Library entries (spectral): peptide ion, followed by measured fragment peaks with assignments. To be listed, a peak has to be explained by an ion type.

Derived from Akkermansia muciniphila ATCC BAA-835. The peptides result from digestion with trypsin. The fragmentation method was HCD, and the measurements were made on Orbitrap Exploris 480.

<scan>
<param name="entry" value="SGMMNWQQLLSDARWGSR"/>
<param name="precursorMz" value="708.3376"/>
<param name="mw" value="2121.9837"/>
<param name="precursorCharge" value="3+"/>
<moz>101.071 104.053 145.061 159.092 173.129 175.119 201.123 246.090 276.101 366.699 467.730 504.160 521.183 524.270 580.811 635.837 636.328 644.841 690.239 699.867 700.361 702.657 702.994 732.389 801.911 850.421 858.934 917.426 924.454 989.973 1030.503</moz>
<intensity>4 65 5 9 4 8 3 5 32 26 10 10 4 13 18 4 7 44 4 10 25 11 16 17 75 15 100 7 56 8 5</intensity>
<label>"imm. Q" "imm. M" "b2" "imm. W" "int LS-28" "y1" "int LS" "int MN" "b3" "y6^2+" "y8^2+" "b5-17" "b5" "y9^2+" "y10^2+" "y11-18^2+" "y11-17^2+" "y11^2+" "b6-17" "y12-18^2+" "y12-17^2+" "prec-17^3+" "prec-17^3+ iso1" "y6" "y13^2+" "y14-17^2+" "y14^2+" "y8-17" "y15^2+" "y16^2+" "y9-17"</label>
</scan>
Est. probability: 99%

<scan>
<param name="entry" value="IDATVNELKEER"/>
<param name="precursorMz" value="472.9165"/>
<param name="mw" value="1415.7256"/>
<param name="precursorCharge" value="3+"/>
<moz>145.097 159.076 173.092 175.118 187.072 201.123 229.118 244.093 270.108 288.119 304.161 393.212 433.204 450.725 459.238 508.773 550.290 559.295 561.300 585.807 594.813 643.321 652.327 674.382 803.422 900.439 917.467 999.504 1016.534 1117.578</moz>
<intensity>5 14 7 23 18 37 33 7 23 24 26 5 17 9 36 37 8 49 33 13 66 18 83 42 31 24 100 5 32 9</intensity>
<label>"int AT-28" "int DA-28" "int AT" "y1" "int DA" "a2" "b2" "int NE" "int DAT-18" "int DAT" "y2" "y6-18^2+" "y3" "y7-17^2+" "y7^2+" "y8^2+" "y9-18^2+" "y9^2+" "y4" "y10-18^2+" "y10^2+" "y11-18^2+" "y11^2+" "y5" "y6" "y7-17" "y7" "y8-17" "y8" "y9"</label>
</scan>
Est. probability: 99%

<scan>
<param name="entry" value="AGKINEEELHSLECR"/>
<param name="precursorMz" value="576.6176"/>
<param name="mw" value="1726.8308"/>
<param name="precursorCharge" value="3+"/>
<moz>102.055 110.071 175.119 186.124 244.093 251.150 257.161 278.128 352.233 363.670 370.245 372.677 373.133 407.170 429.219 502.178 520.253 533.933 549.252 552.939 570.612 570.944 607.287 613.774 622.784 670.800 671.293 679.805 727.339 736.346 744.347 800.400 857.433 871.417 967.475 984.496 986.475 1115.519 1244.565</moz>
<intensity>9 59 16 36 11 7 19 33 9 9 27 32 6 12 14 8 19 22 7 31 17 21 100 10 12 11 19 69 11 53 60 9 21 13 6 12 16 14 7</intensity>
<label>"imm. E" "imm. H" "y1" "int GK" "int NE" "int LH" "b3" "y2" "b4-18" "y6-18^2+" "b4" "y6^2+" "int NEE" "y3" "y7^2+" "int NEEE" "y4" "y13^3+" "y9-18^2+" "y14^3+" "prec-18^3+" "prec-17^3+" "y5" "y10-18^2+" "y10^2+" "y11-18^2+" "y11-17^2+" "y11^2+" "y12-18^2+" "y12^2+" "y6" "y13^2+" "y7" "b8" "b9-17" "b9" "y8" "y9" "y10"</label>
</scan>
Est. probability: 99%

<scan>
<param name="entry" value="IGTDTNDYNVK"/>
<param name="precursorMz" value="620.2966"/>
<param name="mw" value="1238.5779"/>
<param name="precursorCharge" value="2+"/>
<moz>129.102 130.086 131.081 136.076 143.118 147.112 159.077 171.112 189.086 199.071 217.082 246.182 272.160 278.112 331.124 343.198 360.223 369.178 375.148 387.188 393.138 427.204 446.153 475.710 523.287 526.238 554.748 611.291 638.313 735.333 752.356 853.405 950.417 951.413 968.433 994.419 1051.473 1069.479 1108.488 1126.501</moz>
<intensity>11 5 3 3 7 14 7 33 5 5 12 10 8 3 4 4 18 4 3 6 4 4 3 5 26 20 37 24 18 3 31 52 5 5 46 3 3 28 22 100</intensity>
<label>"y1-18" "y1-17" "int GT-28" "imm. Y" "a2" "y1" "int GT" "b2" "int TD-28" "int TD-18" "int TD" "y2" "b3" "int YN" "int DTN" "y3-17" "y3" "b4-18" "int GTDT" "b4" "int NDY" "y7^2+" "int DTND" "y8-18^2+" "y4" "y9-18^2+" "y10-18^2+" "prec-18^2+" "y5" "y6-17" "y6" "y7" "y8-18" "y8-17" "y8" "b9" "y9-18" "y9" "y10-18" "y10"</label>
</scan>
Est. probability: 99%

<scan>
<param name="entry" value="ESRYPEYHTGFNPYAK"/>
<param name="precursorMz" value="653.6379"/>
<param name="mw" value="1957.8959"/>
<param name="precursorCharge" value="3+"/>
<moz>110.071 129.102 130.086 136.076 147.113 200.139 218.150 301.129 478.266 531.734 582.258 590.283 601.770 610.770 633.298 647.635 684.304 732.319 741.326 762.341 789.853 796.394 871.387 897.440 907.399 925.405 1062.458</moz>
<intensity>65 59 21 20 41 7 27 7 24 17 14 8 7 8 7 39 15 37 100 51 10 28 8 52 10 50 7</intensity>
<label>"imm. H" "y1-18" "y1-17" "imm. Y" "y1" "y2-18" "y2" "int YH" "y4" "b8^2+" "b9^2+" "y10-18^2+" "b10-18^2+" "b10^2+" "b5" "prec-18^3+" "b11^2+" "b12-18^2+" "b12^2+" "b6" "b13^2+" "y7" "b14^2+" "y8" "b7-18" "b7" "b8"</label>
</scan>
Est. probability: 99%